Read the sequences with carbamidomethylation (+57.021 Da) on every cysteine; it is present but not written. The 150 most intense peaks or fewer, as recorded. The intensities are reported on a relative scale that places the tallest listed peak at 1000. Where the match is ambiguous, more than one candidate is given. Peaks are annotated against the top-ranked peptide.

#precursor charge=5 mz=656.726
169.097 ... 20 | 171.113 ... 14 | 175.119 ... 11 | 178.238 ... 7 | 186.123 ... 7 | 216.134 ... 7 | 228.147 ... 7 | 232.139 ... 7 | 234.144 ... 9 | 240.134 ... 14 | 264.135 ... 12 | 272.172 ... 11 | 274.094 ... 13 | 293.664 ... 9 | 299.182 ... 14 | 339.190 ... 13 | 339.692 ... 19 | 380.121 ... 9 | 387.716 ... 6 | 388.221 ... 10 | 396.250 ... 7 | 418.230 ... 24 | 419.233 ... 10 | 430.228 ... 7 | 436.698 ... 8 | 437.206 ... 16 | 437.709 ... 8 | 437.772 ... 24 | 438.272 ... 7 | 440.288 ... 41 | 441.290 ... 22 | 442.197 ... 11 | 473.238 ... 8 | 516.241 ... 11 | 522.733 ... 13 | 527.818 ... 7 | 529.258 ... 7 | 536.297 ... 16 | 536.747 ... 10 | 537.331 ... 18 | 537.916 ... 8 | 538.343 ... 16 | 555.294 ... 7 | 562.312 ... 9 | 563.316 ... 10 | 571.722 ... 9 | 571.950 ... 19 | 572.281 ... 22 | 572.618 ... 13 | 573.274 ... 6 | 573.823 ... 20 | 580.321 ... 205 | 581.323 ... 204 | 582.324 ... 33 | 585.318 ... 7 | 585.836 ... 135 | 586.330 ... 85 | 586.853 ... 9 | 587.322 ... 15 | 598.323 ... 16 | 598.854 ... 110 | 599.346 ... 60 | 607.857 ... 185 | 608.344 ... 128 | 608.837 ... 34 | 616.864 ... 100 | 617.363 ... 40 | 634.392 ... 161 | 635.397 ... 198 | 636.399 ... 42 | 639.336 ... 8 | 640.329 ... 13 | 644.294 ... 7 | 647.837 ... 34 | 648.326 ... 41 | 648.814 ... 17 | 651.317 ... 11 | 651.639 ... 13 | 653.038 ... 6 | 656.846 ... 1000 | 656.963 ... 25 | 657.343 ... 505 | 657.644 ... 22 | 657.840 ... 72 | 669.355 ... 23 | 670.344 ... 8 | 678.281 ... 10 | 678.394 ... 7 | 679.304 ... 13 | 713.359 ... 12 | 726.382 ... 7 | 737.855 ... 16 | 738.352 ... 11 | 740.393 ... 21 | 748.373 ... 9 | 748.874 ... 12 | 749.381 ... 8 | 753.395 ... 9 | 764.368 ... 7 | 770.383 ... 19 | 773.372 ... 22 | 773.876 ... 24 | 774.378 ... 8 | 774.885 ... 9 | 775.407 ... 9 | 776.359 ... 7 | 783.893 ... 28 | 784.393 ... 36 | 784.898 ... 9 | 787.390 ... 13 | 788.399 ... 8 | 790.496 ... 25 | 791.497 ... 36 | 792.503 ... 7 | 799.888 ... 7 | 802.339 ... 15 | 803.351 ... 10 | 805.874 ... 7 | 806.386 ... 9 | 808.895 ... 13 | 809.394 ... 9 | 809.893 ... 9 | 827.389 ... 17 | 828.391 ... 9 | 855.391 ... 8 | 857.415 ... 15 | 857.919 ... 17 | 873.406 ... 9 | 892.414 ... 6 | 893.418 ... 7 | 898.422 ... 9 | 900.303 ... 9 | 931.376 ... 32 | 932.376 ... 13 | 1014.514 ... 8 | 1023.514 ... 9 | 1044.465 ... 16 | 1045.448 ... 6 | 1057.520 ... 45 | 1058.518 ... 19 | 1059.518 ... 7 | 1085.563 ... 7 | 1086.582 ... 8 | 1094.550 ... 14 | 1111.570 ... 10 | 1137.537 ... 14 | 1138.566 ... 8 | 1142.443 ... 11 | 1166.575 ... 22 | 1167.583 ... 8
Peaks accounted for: 586.330 [y6]; 1057.520 [y11]; 784.393 [b17 2+ isotope]; 783.893 [b17 2+]; 418.230 [y4]; 773.876 [y16 2+ isotope]; 669.355 [b7]; 773.372 [y16 2+]; 572.281 [y18 3+ isotope]; 740.393 [b8]; 1058.518 [y11 isotope]; 571.950 [y18 3+]; 857.919 [y18 2+ isotope]; 598.323 [b6]; 737.855 [y15 2+]; 857.415 [y18 2+]; 1094.550 [b12]; 808.895 [y17 2+]; 572.618 [y18 3+ 2nd isotope]; 748.874 [b16 2+ isotope]; 738.352 [y15 2+ isotope]; 419.233 [y4 isotope]; 809.394 [y17 2+ isotope]; 234.144 [y2]; 809.893 [y17 2+ 2nd isotope]; 1023.514 [b11]; 748.373 [b16 2+]; 293.664 [y6 2+]; 774.885 [y16 2+ 3rd isotope]; 784.898 [b17 2+ 2nd isotope]; 774.378 [y16 2+ 2nd isotope]; 749.381 [b16 2+ 2nd isotope]; 1059.518 [y11 2nd isotope]; 799.888 [y17-H2O 2+]; 764.368 [y16-H2O 2+]; 216.134 [y2-H2O]; 430.228 [b4]; 529.258 [y11 2+]
Possible identities:
  KTEAPAAAGPEAKSDAAPAASDSKPSSAEPAPSSK, fairly high
Explained intensity: 13% | Bonds covered: 15 of 34 | From protein: Brain acid soluble protein 1 (Basp1, Q91XV3) | Protein's organism: Mus musculus

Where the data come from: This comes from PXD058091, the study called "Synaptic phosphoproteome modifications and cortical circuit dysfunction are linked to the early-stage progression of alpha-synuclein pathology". The specimen is from Mus musculus. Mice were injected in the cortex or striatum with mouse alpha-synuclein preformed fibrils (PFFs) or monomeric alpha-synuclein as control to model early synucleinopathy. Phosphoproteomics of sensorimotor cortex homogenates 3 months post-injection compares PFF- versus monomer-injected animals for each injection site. Experimental condition: strain: C57; material: sensorimotor cortex homogenate; treatment: alpha-synuclein preformed fibrils; time: 3 months post-injection; extract: phosphopeptide enrichment (PolyMAC). The digestion used trypsin. The instrument was Orbitrap Fusion Lumos, and the fragmentation method was HCD.